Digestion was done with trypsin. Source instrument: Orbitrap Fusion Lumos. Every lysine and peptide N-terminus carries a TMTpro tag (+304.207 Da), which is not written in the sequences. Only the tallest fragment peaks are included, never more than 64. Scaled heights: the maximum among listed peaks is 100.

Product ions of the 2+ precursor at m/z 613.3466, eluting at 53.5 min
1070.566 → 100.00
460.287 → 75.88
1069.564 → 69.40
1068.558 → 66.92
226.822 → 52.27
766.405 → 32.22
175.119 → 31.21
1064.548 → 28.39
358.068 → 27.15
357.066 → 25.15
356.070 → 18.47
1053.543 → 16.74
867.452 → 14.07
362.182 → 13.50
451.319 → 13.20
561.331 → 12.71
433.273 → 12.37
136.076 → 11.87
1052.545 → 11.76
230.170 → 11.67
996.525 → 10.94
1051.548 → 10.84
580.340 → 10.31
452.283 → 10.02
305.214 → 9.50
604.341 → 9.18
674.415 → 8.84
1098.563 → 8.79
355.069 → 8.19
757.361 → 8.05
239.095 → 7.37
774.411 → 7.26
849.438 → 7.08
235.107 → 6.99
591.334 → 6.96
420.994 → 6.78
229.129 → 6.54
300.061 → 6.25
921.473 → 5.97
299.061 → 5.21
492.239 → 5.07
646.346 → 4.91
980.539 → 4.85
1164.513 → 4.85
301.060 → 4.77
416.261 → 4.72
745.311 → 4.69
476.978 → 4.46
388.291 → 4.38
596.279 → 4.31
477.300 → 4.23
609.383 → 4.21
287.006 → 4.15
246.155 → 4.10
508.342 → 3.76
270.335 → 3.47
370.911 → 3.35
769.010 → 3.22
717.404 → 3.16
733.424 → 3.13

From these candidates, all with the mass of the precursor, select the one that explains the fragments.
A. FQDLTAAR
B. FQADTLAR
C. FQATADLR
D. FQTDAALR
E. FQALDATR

The answer is FQADTLAR, option B. b and y ions matched: 7 for A, 10 for B, 5 for C, 6 for D and 5 for E.

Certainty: almost certain
Interpreted peaks:
y1: 175.12
y2-NH3: 229.13
y2: 246.16
intact tag: 305.21
b1: 452.28
y4: 460.29
b2: 580.34
parent-H2O++: 604.34
y6: 646.35
b4: 766.41
y7: 774.41
b5-H2O: 849.44
b5: 867.45
b6: 980.54